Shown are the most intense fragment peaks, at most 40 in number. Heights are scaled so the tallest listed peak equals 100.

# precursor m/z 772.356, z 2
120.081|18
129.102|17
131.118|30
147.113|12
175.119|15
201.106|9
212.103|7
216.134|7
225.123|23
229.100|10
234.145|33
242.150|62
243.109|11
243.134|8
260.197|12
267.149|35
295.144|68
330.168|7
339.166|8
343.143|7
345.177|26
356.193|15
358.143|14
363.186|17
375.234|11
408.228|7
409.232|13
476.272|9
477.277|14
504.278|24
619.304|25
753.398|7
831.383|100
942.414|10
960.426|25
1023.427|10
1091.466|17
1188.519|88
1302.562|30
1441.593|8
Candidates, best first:
1) LQNPMEPDDEVTR (0.99)
PTMs: none
Chemical formula: C63H102N18O25S
Monoisotopic mass: 1542.6984 Da
Bond coverage: 9 of 12
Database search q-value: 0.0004
Observed mass: 1542.697 Da
Annotated peaks:
- 175.119: y1+ +R
- 375.234: y3+ +VT
- 504.278: y4+ +E
- 619.304: y5+ +D
- 831.383: y7+ +PD
- 960.426: y8+ +E
- 1091.466: y9+ +M
- 1188.519: y10+ +P
- 1302.562: y11+ +N
- 242.150: b2+ +LQ
- 356.193: b3+ +N
- 942.414: y8-H2O+
- 225.123: b2-NH3+
- 339.166: b3-NH3+
- 201.106: int. PM-CO
- 212.103: int. NP
- 229.100: int. PM
- 243.109: int. QN
- 330.168: int. EVT
- 343.143: int. NPM
- 358.143: int. PME

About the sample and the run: The study covers Spodoptera frugiperda and Trichoplusia ni. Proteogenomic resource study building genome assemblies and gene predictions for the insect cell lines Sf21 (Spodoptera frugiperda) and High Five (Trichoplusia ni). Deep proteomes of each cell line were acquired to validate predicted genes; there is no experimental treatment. Digestion protease: trypsin. These are deconvoluted peaks, so an ion of higher charge, the precursor included, can appear at its 1+ m/z.